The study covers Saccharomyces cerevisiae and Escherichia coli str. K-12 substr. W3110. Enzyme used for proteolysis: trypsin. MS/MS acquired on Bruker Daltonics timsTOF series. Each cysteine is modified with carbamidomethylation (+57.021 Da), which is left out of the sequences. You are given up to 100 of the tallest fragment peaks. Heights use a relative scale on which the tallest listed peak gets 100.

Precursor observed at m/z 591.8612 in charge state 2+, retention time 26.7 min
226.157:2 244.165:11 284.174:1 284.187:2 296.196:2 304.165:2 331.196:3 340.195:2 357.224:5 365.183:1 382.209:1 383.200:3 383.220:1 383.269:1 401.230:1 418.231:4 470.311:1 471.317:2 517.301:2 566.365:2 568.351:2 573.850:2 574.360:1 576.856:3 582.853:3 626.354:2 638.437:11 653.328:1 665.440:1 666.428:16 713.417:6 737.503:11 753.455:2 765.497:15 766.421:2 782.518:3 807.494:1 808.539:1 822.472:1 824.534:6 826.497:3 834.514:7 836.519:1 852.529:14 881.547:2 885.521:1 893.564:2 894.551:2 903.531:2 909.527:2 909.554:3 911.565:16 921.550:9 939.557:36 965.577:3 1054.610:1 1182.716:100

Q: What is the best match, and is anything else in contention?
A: SIRIPVVSSPK 99%

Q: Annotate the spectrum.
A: 244.165 y2 | 331.196 y3 | 418.231 y4 | 517.301 y5 | 713.417 y7 | 826.497 y8 | 357.224 b3 | 470.311 b4 | 284.187 b5(2+) | 666.428 b6 | 765.497 b7 | 852.529 b8 | 939.557 b9 | 965.577 y9-17 | 340.195 b3-17 | 834.514 b8-18 | 921.550 b9-18 | 638.437 a6 | 737.503 a7 | 824.534 a8 | 911.565 a9 | 582.853 prec-18(2+) | 1182.716 prec | 296.196 PVV internal